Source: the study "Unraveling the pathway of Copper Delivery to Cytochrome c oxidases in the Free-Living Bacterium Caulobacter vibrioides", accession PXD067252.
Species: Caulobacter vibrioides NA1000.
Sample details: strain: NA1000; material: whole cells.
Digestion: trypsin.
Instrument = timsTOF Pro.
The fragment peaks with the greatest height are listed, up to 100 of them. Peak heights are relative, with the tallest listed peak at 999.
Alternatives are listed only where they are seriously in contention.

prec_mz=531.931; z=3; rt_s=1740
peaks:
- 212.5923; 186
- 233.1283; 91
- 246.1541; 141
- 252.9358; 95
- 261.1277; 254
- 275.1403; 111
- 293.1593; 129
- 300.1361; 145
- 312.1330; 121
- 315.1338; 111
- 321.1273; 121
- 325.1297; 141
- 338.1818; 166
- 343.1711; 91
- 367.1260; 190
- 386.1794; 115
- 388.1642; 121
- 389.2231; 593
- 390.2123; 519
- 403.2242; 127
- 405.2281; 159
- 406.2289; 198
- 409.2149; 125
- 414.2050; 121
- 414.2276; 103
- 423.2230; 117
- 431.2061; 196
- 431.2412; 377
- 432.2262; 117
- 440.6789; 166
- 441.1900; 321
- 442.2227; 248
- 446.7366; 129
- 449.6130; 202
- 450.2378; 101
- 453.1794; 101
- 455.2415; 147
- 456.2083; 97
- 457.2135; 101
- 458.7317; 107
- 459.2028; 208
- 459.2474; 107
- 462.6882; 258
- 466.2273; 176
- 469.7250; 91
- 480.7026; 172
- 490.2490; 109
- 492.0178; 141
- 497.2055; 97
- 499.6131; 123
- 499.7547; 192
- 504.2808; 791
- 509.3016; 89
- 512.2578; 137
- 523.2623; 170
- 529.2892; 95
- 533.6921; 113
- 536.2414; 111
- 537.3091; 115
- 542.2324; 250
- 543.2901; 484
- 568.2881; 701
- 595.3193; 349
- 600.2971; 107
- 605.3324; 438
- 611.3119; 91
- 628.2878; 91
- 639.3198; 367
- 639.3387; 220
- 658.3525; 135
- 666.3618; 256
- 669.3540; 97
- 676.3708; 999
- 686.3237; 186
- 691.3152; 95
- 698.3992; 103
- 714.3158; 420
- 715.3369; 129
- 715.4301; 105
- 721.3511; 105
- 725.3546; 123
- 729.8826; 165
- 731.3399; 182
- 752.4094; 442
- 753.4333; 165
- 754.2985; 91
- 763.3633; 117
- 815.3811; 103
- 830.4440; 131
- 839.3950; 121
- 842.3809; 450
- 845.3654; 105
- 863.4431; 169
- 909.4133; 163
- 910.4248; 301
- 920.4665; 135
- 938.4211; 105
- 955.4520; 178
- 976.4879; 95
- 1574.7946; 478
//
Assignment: RADAQGDQLAYMVR (confident)
Molecular formula: C66H108N22O22S
Fragment ions: 405.23 = y3 +MVR | 568.29 = y4 +Y | 639.32 = y5 +A | 752.41 = y6 +L | 343.17 = b3 +RAD | 414.21 = b4 +A | 714.32 = b7 +QGD | 842.38 = b8 +Q | 955.45 = b9 +L | 863.44 = y7-NH3 | 432.23 = y7-NH3^2 | 938.42 = b9-NH3 | 469.73 = b9-NH3^2 | 686.32 = a7